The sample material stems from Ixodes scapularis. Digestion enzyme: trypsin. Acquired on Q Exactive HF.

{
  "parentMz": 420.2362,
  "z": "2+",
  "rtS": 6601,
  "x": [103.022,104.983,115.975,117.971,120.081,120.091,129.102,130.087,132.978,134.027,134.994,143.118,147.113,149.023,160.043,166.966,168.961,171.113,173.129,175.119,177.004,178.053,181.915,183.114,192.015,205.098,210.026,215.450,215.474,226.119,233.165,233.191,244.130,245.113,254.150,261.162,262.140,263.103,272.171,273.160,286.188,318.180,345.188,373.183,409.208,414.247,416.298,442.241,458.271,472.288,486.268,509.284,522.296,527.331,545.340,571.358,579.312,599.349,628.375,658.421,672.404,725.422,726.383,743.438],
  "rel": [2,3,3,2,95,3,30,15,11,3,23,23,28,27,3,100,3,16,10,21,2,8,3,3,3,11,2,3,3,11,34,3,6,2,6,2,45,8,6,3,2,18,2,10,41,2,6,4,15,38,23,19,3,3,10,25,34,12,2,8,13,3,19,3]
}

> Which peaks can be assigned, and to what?
imm F: 120.081
y1-H2O: 129.102
y1-NH3: 130.087
y1: 147.113
a2: 233.165
y2-H2O: 244.130
y2-NH3: 245.113
b2: 261.162
y2: 262.140
b3: 318.180
y3: 409.208
y4: 522.296
y5: 579.312
y6: 726.383

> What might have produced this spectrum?
IFGLFDK [99%]

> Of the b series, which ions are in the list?
b2 and b3.